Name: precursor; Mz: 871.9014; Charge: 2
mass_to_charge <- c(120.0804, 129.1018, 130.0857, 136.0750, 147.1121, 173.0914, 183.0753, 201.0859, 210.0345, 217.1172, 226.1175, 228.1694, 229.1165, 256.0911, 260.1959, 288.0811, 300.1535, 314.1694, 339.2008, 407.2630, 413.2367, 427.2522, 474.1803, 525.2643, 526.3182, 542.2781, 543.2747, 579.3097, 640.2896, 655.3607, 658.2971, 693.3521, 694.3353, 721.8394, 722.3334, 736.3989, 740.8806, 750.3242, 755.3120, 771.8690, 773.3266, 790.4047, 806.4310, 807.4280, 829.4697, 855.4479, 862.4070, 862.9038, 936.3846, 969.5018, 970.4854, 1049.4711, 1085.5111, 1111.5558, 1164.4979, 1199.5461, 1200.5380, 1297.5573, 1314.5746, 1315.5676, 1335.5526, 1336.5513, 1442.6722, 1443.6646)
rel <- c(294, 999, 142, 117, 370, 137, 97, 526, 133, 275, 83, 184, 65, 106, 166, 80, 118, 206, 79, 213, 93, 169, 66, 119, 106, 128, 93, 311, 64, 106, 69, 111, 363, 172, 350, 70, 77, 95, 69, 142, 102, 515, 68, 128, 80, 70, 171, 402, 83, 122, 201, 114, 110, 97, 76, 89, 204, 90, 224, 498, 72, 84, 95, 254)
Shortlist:
- EAVKDDDYLN[+0.9840]GDFIK (90%)
Formula: C77H115N17O29; Monoisotopic mass: 1741.8047 Da; Explained intensity: 72%; Bond coverage: 12 of 14; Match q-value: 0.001; From protein: Malate dehydrogenase (LOC116288374, A0A6P8HEL0); Residues: 211-225
Assignments:
147.11 y1
260.20 y2
407.26 y3
579.31 y5
694.34 y6
807.43 y7
970.49 y8
1085.51 y9
1200.54 y10
1315.57 y11
1443.66 y12
722.33 y12 2+
771.87 y13 2+
201.09 b2
300.15 b3
543.27 b5
658.30 b6
773.33 b7
936.38 b8
1049.47 b9
1164.50 b10
1336.55 b12
129.10 y1-H2O
130.09 y1-NH3
790.40 y7-NH3
1297.56 y11-H2O
183.08 b2-H2O
525.26 b5-H2O
640.29 b6-H2O
755.31 b7-H2O
173.09 a2
862.90 p-H2O 2+
228.17 int(VK)
229.12 int(LN[+0.9840])
288.08 int(N[+0.9840]GD)
474.18 int(KDDD)
120.08 immonium F
136.08 immonium Y

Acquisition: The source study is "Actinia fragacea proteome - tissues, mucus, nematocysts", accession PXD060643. Source organism: Actinia fragacea. Cleavage enzyme: trypsin. Tandem mass spectra were obtained on Q Exactive HF by means of HCD fragmentation.